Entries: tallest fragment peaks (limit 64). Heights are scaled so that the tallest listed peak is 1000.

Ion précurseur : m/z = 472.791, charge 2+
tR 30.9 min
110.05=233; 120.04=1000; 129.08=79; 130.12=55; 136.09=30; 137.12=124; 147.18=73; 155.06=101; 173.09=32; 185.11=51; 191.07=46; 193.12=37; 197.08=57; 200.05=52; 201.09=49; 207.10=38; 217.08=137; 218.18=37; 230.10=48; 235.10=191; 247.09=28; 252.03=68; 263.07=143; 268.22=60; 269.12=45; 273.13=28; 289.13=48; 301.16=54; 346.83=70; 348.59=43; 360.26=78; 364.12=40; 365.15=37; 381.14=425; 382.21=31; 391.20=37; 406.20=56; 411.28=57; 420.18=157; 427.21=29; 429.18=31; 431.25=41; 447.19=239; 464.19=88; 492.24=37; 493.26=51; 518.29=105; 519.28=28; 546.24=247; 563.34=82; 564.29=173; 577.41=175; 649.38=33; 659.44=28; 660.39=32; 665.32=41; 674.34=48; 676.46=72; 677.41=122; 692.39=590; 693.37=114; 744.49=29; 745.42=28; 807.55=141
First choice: HNIQALLK[+8.0142]
Posterior probability: 99%
Modified residues: a heavy SILAC label on K8 | Formula: C36[13C]6H73N11[15N]2O11 | Theoretical neutral mass: 943.5694 Da | Protein match: cAMP-dependent protein kinase type I-alpha regulatory subunit (PRKAR1A, P10644) | Taxon: Homo sapiens | Precursor neutral mass: 943.567 Da
Ions assigned: y1 at 155.06 | y2 at 268.22 | y3 at 381.14 | y7 at 807.55 | b2 at 252.03 | b4 at 493.26 | b5 at 564.29 | b6 at 677.41 | y1-18 at 137.12 | y5-17 at 563.34 | y6-17 at 676.46 | b2-17 at 235.10 | b5-18 at 546.24 | b6-18 at 659.44 | b6-17 at 660.39 | y3 13C at 382.21

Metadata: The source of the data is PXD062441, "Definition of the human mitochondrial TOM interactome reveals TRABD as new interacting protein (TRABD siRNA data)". Derived from Homo sapiens. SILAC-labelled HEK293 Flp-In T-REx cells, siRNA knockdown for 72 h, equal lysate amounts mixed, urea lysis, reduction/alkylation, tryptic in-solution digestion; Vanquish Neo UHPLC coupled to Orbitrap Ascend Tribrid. Sample details: strain: HEK293 Flp-In T-REx; material: whole cell lysate; medium: SILAC DMEM high glucose with 10% dialyzed FBS; time: 72 h after siRNA transfection; silac mix: TRABD siRNA versus non-targeting siRNA. The proteins were cleaved with trypsin. MS2 spectra: HCD, acquired on Orbitrap Ascend. Fragments were measured at unit resolution, so match them within 0.5 m/z.